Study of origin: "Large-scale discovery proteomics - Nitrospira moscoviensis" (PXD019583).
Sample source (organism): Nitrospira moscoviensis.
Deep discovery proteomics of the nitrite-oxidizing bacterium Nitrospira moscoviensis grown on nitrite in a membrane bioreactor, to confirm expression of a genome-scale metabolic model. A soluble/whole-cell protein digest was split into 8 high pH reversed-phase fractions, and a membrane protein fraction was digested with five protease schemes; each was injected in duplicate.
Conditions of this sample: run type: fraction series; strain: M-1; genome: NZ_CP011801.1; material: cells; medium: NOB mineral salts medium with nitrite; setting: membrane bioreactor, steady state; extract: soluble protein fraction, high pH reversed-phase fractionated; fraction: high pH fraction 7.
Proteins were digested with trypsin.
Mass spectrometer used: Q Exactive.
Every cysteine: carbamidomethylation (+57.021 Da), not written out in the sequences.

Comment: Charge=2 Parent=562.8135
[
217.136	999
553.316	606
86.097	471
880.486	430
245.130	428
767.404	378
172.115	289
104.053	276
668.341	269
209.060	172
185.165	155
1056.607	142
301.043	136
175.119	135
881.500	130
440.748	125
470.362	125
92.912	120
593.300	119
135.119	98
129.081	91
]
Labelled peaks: 175.119 [y1], 553.316 [y4], 668.341 [y5], 767.404 [y6], 880.486 [y7], 440.748 [y7(2+)], 245.130 [b2], 217.136 [a2], 86.097 [imm. L/I], 104.053 [imm. M]
Suggested sequence: MILVDHQIR, 99%
Formula: C49H85N15O13S
Error: -4.2 ppm
Matched intensity: 72%
Bonds covered: 5 of 8
Protein match: Putative dCTP deaminase (NITMOv2_3786, A0A0K2GHR9)
Position in protein: 1-9
Organism: Nitrospira moscoviensis
Measured neutral mass: 1123.612 Da
Order taken from the database: M1-I2, H6-I8